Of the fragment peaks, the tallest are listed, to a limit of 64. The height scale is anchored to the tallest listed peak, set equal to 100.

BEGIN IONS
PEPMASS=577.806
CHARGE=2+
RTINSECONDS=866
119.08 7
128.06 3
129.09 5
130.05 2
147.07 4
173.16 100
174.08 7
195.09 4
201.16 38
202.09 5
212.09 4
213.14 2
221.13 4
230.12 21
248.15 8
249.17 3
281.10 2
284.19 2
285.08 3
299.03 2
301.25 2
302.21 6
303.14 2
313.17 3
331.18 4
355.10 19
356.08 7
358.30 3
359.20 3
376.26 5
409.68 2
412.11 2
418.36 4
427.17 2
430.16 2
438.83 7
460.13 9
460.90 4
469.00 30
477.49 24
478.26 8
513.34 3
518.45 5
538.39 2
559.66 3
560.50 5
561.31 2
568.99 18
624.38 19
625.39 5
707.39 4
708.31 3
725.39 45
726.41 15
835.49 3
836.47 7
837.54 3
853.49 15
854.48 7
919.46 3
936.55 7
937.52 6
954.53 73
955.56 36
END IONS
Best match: TVTQTFTQTK
How sure: 99%
Modifications: none
Bonds covered: 7 of 9
Precursor neutral mass: 1153.597 Da
Residues the ladder does not order: T1-V2, F6-T7
What each peak is:
a2 173.16
y8 954.53
y6 725.39
b2 201.16
y8 M+1 955.56
y8-18^2+ 469.00
y4 or y8^2+ 477.49
y2-18 230.12
y5 624.38
prec-18^2+ 568.99
y6 M+1 726.41
y7 853.49
y2 248.15
y7-17 836.47
y8-18 936.55
y7 M+1 854.48
b3 302.21
y3 376.26
y5 M+1 625.39
y6-18 707.39
y1 147.07
b5-18 513.34
y7-18 835.49
y3-17 359.20
y3-18 358.30
y7-17 M+1 837.54
b3-18 284.19

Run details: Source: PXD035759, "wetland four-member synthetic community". Experimental condition: organism: Ruminiclostridium cellulolyticum + Desulfovibrio vulgaris + Methanospirillum hungatei + Methanosaeta concilii; strain: H10 + Hildenborough + JF-1 + GP6; material: cells (quad-culture cell pellet); medium: modified VM medium with 10 g/L cellulose. For digestion, trypsin was used. Measured on LTQ Orbitrap Elite (HCD). MS2 resolution: low (0.5 m/z tolerance).